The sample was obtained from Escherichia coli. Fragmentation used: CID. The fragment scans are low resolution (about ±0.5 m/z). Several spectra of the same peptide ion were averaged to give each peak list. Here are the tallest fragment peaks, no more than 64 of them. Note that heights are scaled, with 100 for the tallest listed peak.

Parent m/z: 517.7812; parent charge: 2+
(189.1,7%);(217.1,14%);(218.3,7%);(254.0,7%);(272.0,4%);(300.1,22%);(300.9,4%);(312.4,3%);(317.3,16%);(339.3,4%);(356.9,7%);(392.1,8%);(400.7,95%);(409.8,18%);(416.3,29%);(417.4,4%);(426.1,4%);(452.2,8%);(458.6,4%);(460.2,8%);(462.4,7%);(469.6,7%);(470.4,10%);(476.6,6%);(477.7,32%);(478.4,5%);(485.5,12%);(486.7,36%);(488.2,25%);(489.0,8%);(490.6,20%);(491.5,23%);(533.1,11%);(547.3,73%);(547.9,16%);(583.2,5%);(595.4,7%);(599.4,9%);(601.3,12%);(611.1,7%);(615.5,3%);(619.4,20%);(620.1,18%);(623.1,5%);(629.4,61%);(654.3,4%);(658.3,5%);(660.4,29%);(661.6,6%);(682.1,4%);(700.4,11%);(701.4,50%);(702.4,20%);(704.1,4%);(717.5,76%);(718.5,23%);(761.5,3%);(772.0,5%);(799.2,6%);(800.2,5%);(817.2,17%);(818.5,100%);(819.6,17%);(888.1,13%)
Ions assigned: y3 +VAK at 317.3; y4 +V at 416.3; y5 +M at 547.3; y6 +L at 660.4; y7 +G at 717.5; y8 +T at 818.5; y8++ at 409.8; b2 +DT at 217.1; b5 +TGL at 488.2; b6 +M at 619.4; b3-H2O at 300.1; b6-H2O at 601.3; a2 at 189.1; b7-H2O or y7-NH3 at 700.4; y4 isotope at 417.4; y6 isotope at 661.6; y8 isotope at 819.6
Putative peptide: DTTGLMVVAK
Match confidence: very strong, 99%
Close rivals: none
Chemical formula: C44H79N11O15S
Intensity explained: 43%
Protein match: Ribosomal large subunit pseudouridine synthase D (rluD, P33643)
Stretches of unproven order: D1-T2, V8-K10